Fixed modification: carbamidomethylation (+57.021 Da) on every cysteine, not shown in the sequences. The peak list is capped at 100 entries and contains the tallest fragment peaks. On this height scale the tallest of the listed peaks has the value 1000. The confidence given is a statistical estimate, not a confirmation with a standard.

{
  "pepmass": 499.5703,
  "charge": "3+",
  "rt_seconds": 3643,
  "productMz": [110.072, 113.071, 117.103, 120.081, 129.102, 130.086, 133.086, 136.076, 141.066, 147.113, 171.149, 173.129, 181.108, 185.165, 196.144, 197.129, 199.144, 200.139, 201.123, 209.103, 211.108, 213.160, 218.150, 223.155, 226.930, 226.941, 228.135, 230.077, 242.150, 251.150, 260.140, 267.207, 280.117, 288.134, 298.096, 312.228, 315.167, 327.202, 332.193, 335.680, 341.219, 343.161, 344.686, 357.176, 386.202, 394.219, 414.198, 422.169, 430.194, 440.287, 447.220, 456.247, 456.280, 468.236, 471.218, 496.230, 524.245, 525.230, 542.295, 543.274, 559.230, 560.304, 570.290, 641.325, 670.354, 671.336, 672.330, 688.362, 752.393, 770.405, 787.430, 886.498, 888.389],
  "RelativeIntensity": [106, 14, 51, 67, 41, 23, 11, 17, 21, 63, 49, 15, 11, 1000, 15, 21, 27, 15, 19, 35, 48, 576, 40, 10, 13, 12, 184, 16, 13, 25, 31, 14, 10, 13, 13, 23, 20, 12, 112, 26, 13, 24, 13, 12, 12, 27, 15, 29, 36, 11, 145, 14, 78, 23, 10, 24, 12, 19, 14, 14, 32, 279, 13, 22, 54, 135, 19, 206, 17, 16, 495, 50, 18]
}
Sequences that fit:
  GT(-h2o)FAHLSELHCDK: very low
Observed mass: 1495.689 Da
Labelled peaks: y1 147.113 | y3 422.169 | y4 559.230 | y4²⁺ 280.117 | y7 888.389 | b2 141.066 | b3 288.134 | b5 496.230 | y1-H2O 129.102 | y1-NH3 130.086 | a2 113.071 | a3 260.140 | a5 468.236 | imm H 110.072 | imm F 120.081

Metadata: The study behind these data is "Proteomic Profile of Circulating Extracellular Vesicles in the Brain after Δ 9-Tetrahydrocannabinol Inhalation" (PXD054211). Sample source (organism): Rattus norvegicus. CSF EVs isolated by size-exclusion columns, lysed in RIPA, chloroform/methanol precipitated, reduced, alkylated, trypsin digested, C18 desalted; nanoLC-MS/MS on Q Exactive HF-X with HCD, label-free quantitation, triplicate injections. Proteins were cut into peptides with trypsin. Analysis was carried out on Q Exactive HF-X.